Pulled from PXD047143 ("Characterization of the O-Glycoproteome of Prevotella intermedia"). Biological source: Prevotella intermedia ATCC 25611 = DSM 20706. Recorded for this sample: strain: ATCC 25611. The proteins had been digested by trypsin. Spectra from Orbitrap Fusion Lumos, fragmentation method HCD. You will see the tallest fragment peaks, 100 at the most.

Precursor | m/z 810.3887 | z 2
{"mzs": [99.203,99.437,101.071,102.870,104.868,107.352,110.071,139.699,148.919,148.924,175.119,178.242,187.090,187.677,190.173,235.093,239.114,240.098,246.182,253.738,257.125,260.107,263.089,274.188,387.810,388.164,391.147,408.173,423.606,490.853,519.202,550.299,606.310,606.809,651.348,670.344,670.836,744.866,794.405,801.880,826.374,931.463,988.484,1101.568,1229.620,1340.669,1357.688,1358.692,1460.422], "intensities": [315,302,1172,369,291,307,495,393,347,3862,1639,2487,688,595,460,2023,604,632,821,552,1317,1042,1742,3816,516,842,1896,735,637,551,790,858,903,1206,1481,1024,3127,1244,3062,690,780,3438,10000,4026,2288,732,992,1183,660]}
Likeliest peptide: MMQQLGHE(+14.02)TFEVR - 0.90
Precursor error: +2.0 ppm
Share of listed intensity explained: 77%
Bonds covered: 11 of 12
Source protein: Pyridoxal 5'-phosphate synthase subunit PdxT (pdxT, A0A2D3L6E1)
Precursor neutral mass: 1618.763 Da
Stretches of unproven order: F10-E11
Matched peaks:
y8: 988.484
y9: 1101.568
y2: 274.188
y7: 931.463
y11-NH3²⁺: 670.836
y6: 794.405
y10: 1229.620
a2: 235.093
b3: 391.147
b2: 263.089
y1: 175.119
y5: 651.348
int(QQ): 257.125
y12²⁺: 744.866
y10-NH3²⁺: 606.809
y11 13C: 1358.692
imm. Q: 101.071
int(MQ): 260.107
y11-H2O²⁺: 670.344
y11: 1357.688
y10-H2O²⁺: 606.310
y4: 550.299
int(MQQ): 388.164
b4: 519.202
b7: 826.374
y11-NH3: 1340.669
precursor-NH3²⁺: 801.880
imm. H: 110.071